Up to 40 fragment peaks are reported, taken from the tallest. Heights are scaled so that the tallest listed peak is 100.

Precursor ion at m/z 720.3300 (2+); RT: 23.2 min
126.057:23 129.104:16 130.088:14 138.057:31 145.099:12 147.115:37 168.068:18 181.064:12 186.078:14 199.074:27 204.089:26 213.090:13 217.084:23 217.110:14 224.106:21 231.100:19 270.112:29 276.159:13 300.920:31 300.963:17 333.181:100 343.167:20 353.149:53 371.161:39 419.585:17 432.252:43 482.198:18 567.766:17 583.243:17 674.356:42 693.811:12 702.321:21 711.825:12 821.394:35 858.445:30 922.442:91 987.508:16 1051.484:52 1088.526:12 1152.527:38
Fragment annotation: 333.181 -> y(3) | 922.442 -> y(8) | 1051.484 -> y(9) | 432.252 -> y(4) | 674.356 -> y(6) | 371.161 -> b(4)-H2O | 1152.527 -> y(10) | 147.115 -> y(1) | 821.394 -> y(7) | 858.445 -> y(8)-CH4SO | 270.112 -> b(3)-H2O | 199.074 -> b(2)-H2O | 217.084 -> b(2) | 231.100 -> int(TE) | 567.766 -> y(10)-H2O++ | 129.104 -> y(1)-H2O | 130.088 -> y(1)-NH3 | 213.090 -> int(TE-H2O) | 276.159 -> y(2)
Possible peptides:
  ESATETM(ox)NQVGEK (0.99)
Modifications: oxidation on M7
Formula: C56H94N16O26S
Calculated mass: 1438.6246 Da
Error: +14.5 ppm
Intensity explained: 62%
Bond coverage: 10 of 12
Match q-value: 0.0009
Observed mass: 1438.645 Da
Order not fixed by the main ion series: E1-S2, N8-Q9

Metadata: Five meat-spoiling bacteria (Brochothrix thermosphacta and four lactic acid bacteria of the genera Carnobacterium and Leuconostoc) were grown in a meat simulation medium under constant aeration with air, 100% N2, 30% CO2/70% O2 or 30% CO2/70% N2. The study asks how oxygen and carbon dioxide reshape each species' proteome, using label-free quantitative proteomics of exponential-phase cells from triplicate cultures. The proteins were cleaved with trypsin. The instrument in this experiment was Q Exactive HF-X; ions were fragmented by HCD.